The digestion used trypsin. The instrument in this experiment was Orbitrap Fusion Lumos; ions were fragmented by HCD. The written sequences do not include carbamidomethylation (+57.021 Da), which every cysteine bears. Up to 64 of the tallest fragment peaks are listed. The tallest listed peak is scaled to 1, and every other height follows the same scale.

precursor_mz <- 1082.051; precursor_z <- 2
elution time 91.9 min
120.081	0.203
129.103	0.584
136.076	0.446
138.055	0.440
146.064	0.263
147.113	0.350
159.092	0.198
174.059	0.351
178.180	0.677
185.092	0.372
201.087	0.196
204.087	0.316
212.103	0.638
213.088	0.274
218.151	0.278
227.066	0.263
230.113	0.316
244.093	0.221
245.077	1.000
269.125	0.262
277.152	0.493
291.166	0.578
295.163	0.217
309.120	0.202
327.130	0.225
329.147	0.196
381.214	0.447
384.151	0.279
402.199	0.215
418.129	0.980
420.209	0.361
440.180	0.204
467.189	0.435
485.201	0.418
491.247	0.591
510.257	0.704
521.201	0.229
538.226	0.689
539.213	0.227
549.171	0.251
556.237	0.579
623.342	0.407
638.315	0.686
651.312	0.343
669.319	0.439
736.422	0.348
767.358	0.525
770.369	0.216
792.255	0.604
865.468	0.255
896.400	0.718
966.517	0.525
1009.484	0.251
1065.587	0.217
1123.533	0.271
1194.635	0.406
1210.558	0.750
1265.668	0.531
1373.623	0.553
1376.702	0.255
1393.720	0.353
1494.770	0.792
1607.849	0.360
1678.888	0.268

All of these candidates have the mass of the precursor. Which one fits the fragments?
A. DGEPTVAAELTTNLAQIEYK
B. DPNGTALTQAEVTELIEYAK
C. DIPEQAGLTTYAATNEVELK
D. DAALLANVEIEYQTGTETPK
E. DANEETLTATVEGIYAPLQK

Candidate B. Matched b and y ions: 1 for A, 22 for B, 1 for C, 1 for D and 1 for E.

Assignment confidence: 99%
Assigned peaks:
mz,ion
129.103,y1-H2O
136.076,Y immonium
147.113,y1
185.092,a2
201.087,internal AE
212.103,internal PN
213.088,b2
218.151,y2
230.113,internal TQ
269.125,internal PNG
309.120,b3-H2O
327.130,b3
329.147,internal QAE
381.214,y3
384.151,b4
467.189,b5-H2O
485.201,b5
510.257,y4
538.226,b6-H2O
539.213,b6-NH3
556.237,b6
623.342,y5
651.312,b7-H2O
669.319,b7
736.422,y6
770.369,b8
865.468,y7
966.517,y8
1065.587,y9
1194.635,y10
1265.668,y11
1376.702,y12-NH3
1393.720,y12
1494.770,y13
1607.849,y14
1678.888,y15